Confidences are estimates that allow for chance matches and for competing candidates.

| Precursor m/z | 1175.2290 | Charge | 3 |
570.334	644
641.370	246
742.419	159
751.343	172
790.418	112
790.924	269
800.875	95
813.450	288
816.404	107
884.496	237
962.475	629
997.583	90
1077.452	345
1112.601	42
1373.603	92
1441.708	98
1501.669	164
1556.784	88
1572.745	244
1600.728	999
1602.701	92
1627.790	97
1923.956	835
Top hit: MQTDTTRENPQAQVPQAADSNQDLAATAPGQLR - 90%
Molecular formula: C143H235N47O55S
Monoisotopic mass: 3522.6757 Da
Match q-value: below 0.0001
Species: Pseudomonas putida
Order not shown by the fragments: M1-N9, P10-A12, P15-A17, D19-Q22, P29-R33
Labelled peaks: 570.334: y5; 641.370: y6; 742.419: y7; 751.343: b13^2+; 800.875: b14^2+; 813.450: y8; 884.496: y9; 962.475: y19^2+; 997.583: y10; 1077.452: b9; 1112.601: y11; 1373.603: b12; 1501.669: b13; 1556.784: y15; 1572.745: a14; 1600.728: b14; 1627.790: y16; 1923.956: y19

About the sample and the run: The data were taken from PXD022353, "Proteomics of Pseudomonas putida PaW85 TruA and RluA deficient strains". Sample origin: Pseudomonas putida KT2440. Conditions of this sample: strain: PaW85 (KT2440 isogenic); material: whole cells; genotype: truA deletion; medium: M9 glucose + casamino acids; time: mid-log phase. Digestion was done with trypsin. Acquisition instrument: LTQ Orbitrap XL.